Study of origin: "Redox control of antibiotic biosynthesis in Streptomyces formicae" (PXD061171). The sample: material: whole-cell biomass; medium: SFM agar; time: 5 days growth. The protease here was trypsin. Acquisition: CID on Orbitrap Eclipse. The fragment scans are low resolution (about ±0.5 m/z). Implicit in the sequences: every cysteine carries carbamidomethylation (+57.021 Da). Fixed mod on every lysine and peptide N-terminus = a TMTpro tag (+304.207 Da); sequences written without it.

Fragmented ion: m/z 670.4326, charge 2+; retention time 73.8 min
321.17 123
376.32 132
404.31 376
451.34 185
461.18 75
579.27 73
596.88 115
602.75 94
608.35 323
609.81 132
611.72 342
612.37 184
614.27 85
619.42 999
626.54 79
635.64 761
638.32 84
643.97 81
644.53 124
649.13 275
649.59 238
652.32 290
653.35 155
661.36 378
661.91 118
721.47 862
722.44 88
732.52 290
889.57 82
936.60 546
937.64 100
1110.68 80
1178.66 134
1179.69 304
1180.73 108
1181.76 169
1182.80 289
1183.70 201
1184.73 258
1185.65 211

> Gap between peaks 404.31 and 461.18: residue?
The spacing comes out at 56.87. That corresponds to glycine (G), residue mass 57.02.

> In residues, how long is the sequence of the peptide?
A total of 7 residues.

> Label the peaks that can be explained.
a1 at 376.32 | b1 at 404.31 | y1 at 451.34 | b2 at 461.18 | b3 at 608.35 | y3 at 619.42 | parent-18^2 at 661.36 | b4 at 721.47 | b4 13C at 722.44 | y4 at 732.52 | b6 at 889.57 | y6 at 936.60 | y6 13C at 937.64

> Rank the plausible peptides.
VGFLPAK, probability 99%